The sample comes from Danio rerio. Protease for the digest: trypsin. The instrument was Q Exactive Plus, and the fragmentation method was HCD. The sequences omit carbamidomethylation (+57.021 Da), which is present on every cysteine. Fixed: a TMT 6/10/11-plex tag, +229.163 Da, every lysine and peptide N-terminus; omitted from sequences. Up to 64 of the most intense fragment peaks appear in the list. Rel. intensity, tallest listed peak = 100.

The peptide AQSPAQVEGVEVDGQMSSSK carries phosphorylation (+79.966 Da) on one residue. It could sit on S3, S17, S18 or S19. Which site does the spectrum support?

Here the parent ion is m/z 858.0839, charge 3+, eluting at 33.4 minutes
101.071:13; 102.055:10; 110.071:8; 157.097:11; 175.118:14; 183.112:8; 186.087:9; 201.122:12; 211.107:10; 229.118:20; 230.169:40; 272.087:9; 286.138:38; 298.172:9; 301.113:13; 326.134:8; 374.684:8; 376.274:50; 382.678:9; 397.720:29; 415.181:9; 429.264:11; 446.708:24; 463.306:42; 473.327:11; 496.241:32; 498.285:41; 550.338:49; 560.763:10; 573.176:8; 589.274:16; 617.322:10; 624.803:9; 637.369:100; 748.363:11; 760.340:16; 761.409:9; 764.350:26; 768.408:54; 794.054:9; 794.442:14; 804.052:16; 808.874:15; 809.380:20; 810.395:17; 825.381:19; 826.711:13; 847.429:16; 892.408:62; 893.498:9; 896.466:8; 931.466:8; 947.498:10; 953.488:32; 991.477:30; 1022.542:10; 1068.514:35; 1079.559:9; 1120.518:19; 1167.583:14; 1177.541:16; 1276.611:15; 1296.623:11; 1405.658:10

On the basis of y4 at 637.369, y5 at 768.408 and b6 at 892.408, the site that fits is S3, not S17. Modification at S3 explains y4 at 637.369, y5 at 768.408 and b6 at 892.408; modification at S18 does not. Checked against y4 at 637.369, y5 at 768.408 and b6 at 892.408: S3 fits, no fit for S19. Site = S3; peptide = AQS[Phospho]PAQVEGVEVDGQMSSSK.

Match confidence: high, 99%
Annotated peaks:
376.27  y1
463.31  y2
550.34  y3
637.37  y4
768.41  y5
896.47  y6
953.49  y7
1068.51  y8
1167.58  y9
1296.62  y10
429.26  b2
764.35  b5
892.41  b6
991.48  b7
1120.52  b8
1177.54  b9
1276.61  b10
1405.66  b11
931.47  y16-H2O^2
498.29  b3-H3PO4
893.50  b7-H3PO4
1022.54  b8-H3PO4
1079.56  b9-H3PO4
157.10  int(GV)
186.09  int(GQ)
201.12  int(VE-CO)
211.11  int(VE-H2O)
229.12  int(VE)
286.14  int(VEG)
301.11  int(DGQ)
415.18  int(EGVE)
101.07  imm Q
102.06  imm E
230.17  cleaved tag